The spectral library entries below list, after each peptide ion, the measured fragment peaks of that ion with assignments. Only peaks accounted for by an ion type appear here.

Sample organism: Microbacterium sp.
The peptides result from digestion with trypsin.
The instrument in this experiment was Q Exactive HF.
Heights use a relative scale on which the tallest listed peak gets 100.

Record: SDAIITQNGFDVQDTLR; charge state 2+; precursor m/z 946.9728
peak 175.119 / 21 y1
peak 203.067 / 21 b2
peak 215.138 / 6 internal IT
peak 228.135 / 6 internal VQ
peak 274.103 / 100 b3
peak 359.193 / 24 a4
peak 387.189 / 44 b4
peak 389.250 / 8 y3
peak 500.272 / 6 b5
peak 632.335 / 8 y5
peak 731.405 / 22 y6
peak 846.432 / 11 y7
peak 993.505 / 7 y8
peak 1050.523 / 25 y9
peak 1164.570 / 27 y10
peak 1275.594 / 9 y11-NH3
peak 1292.617 / 7 y11
peak 1375.650 / 6 y12-H2O
peak 1389.680 / 7 b13
peak 1393.671 / 60 y12
peak 1506.751 / 26 y13
Match probability: 99%

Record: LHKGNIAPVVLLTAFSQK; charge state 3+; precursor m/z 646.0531
peak 147.113 / 32 y1
peak 173.093 / 14 y3-NH3++
peak 251.150 / 54 b2
peak 257.160 / 10 y2-H2O
peak 258.146 / 14 y2-NH3
peak 268.167 / 45 internal APV
peak 275.171 / 15 y2
peak 296.198 / 42 internal PVV
peak 362.204 / 64 y3
peak 409.281 / 30 internal PVVL
peak 509.273 / 51 y4
peak 580.315 / 63 y5
peak 663.397 / 13 b6
peak 681.357 / 100 y6
peak 734.434 / 67 b7
peak 794.441 / 93 y7
peak 907.529 / 68 y8
peak 1029.626 / 17 b10
peak 1202.714 / 35 y11
Match probability: 99%

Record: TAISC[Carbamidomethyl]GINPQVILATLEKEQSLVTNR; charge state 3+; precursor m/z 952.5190
peak 201.123 / 65 internal IS
peak 212.103 / 10 internal NP
peak 218.059 / 27 internal C[Carbamidomethyl]G
peak 226.118 / 71 internal PQ
peak 228.134 / 12 internal IN
peak 248.070 / 65 internal SC[Carbamidomethyl]
peak 268.165 / 12 b3-H2O
peak 286.176 / 92 b3
peak 289.162 / 10 y2
peak 305.091 / 82 internal SC[Carbamidomethyl]G
peak 325.186 / 75 internal INP
peak 331.144 / 32 internal C[Carbamidomethyl]GI
peak 340.161 / 32 internal NPQ
peak 355.197 / 25 b4-H2O
peak 373.209 / 38 b4
peak 390.210 / 30 y3
peak 418.175 / 51 internal ISC[Carbamidomethyl]G
peak 438.270 / 51 internal PQVI
peak 445.187 / 34 internal C[Carbamidomethyl]GIN
peak 489.278 / 33 y4
peak 551.356 / 10 internal PQVIL
peak 572.249 / 36 b6-H2O
peak 590.264 / 36 b6
peak 602.368 / 9 y5
peak 675.349 / 13 a7
peak 689.391 / 29 y6
peak 703.342 / 10 b7
peak 817.451 / 43 y7
peak 946.497 / 66 y8
peak 1020.076 / 30 y18++
peak 1020.584 / 48 y18++ isotope
peak 1074.591 / 58 y9
peak 1077.104 / 18 y19++
peak 1203.635 / 62 y10
peak 1285.673 / 17 y23++
peak 1286.186 / 41 y23++ isotope
peak 1316.712 / 44 y11
peak 1417.762 / 95 y12
peak 1488.806 / 100 y13
peak 1601.886 / 90 y14
peak 1714.965 / 59 y15
peak 1814.034 / 31 y16
peak 2039.147 / 25 y18
Match probability: 99%